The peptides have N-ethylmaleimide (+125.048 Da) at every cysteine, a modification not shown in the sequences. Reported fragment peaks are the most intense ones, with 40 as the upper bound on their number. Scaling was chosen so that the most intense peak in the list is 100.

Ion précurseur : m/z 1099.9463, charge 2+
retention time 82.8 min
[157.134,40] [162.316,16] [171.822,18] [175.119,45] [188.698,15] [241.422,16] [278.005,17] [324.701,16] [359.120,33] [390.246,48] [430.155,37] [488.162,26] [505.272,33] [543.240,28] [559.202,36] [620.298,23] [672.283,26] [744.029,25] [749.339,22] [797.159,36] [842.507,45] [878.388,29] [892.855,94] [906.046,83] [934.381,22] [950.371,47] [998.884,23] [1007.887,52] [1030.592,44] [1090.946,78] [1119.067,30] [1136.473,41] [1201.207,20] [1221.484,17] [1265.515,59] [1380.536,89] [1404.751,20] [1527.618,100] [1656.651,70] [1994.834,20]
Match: AIDDGAEFDEEEEEDDSKR (high)
Mods: none
Elemental formula: C88H131N23O43
Error: +0.4 ppm
Matched intensity: 65%
Species: Drosophila melanogaster
Fragment ions: y1 +R (175.12), y3 +SK (390.25), y4 +D (505.27), y5 +D (620.30), y6 +E (749.34), y7 +E (878.39), y9 +EE (1136.47), y10 +E (1265.52), y11 +D (1380.54), y12 +F (1527.62), y13 +E (1656.65), y15 2+ +GA (892.86), y16 2+ +D (950.37), y17 2+ +D (1007.89), b6 (543.24), b7 +E (672.28), b9 +FD (934.38), y17-H2O 2+ (998.88), a2 (157.13), p-H2O 2+ (1090.95), internal DDGA (359.12)

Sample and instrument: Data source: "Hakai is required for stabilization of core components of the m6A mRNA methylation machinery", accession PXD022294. Organism: Drosophila melanogaster. The sample: strain: S2R+; material: cells; genotype: control knockdown (lacZ dsRNA). Digestion enzyme: trypsin. Instrument used: Q Exactive Plus. Fragmentation used: HCD.